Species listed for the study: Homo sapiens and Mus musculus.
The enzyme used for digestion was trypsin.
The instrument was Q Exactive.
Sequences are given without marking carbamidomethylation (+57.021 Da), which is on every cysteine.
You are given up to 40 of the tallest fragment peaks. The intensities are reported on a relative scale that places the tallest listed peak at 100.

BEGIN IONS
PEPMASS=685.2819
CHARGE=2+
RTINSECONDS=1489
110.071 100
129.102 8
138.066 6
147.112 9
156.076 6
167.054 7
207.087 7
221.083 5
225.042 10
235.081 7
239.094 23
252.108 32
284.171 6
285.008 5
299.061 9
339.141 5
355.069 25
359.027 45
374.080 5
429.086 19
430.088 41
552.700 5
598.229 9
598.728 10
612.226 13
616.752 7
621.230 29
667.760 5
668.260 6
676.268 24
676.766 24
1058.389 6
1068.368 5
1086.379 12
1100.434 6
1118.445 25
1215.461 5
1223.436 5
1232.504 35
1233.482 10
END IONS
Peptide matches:
1. HNSYTCEATHK with a sodium ion in place of a proton (+21.982 Da) (unlocalised) 0.90
What each peak is: immonium H 110.07 | y10+ 1232.50 | b2+ 252.11 | y9+ 1118.45 | precursor-NH3++ 676.77 | precursor-H2O++ 676.27 | b10++ 612.23 | b9+ 1086.38 | y1+ 147.11 | y1-H2O+ 129.10 | y10++ 616.75 | b2-NH3+ 235.08 | y2+ 284.17 | y9-H2O+ 1100.43 | a9+ 1058.39 | y10-NH3+ 1215.46 | b9-H2O+ 1068.37 | b10+ 1223.44 | b3+ 339.14